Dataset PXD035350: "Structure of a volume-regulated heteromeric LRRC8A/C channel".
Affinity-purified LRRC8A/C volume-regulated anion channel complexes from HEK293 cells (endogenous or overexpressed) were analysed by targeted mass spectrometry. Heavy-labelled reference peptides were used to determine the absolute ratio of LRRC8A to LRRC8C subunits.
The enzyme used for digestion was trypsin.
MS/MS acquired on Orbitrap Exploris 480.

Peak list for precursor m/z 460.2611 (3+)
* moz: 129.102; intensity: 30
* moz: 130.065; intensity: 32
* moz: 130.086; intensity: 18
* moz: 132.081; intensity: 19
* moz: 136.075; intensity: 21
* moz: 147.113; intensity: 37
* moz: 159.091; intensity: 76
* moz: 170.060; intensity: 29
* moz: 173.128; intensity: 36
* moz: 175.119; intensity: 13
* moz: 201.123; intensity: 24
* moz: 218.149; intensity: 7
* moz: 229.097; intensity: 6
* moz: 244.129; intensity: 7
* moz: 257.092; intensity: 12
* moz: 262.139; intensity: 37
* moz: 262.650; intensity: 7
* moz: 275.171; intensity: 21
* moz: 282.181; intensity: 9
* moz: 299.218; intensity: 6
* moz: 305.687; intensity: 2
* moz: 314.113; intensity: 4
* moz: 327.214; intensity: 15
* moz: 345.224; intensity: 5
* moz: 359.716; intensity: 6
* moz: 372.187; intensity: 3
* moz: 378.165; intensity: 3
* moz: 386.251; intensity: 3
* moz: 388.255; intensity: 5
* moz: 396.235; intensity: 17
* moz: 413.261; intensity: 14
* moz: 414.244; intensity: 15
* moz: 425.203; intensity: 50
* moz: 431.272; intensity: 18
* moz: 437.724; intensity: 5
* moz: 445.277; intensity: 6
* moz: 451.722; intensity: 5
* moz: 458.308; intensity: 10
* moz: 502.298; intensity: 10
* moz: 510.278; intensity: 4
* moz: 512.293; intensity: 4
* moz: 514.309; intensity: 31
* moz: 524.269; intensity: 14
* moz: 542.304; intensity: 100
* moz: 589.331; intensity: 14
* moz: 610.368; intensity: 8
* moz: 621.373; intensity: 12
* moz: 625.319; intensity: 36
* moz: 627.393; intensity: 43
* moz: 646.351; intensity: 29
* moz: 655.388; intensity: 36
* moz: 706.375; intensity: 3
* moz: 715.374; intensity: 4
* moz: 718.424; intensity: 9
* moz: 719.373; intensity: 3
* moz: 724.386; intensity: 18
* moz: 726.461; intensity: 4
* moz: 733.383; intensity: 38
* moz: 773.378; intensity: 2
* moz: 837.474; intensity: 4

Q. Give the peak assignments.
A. 129.102 -> y1-H2O | 130.086 -> y1-NH3 | 136.075 -> imm(Y) | 147.113 -> y1 | 173.128 -> int(VT-CO) | 201.123 -> int(VT) | 244.129 -> y2-H2O | 262.139 -> y2 | 262.650 -> b5-H2O++ | 299.218 -> a3 | 327.214 -> b3 | 378.165 -> int(VYD) | 386.251 -> a4 | 396.235 -> b4-H2O | 414.244 -> b4 | 425.203 -> y3 | 514.309 -> a5 | 524.269 -> y4 | 542.304 -> b5 | 625.319 -> y5 | 627.393 -> a6 | 655.388 -> b6 | 706.375 -> y6-H2O | 724.386 -> y6 | 837.474 -> y7

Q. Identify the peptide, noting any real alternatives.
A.
- RAVSQIVTVYDK | firm, 99%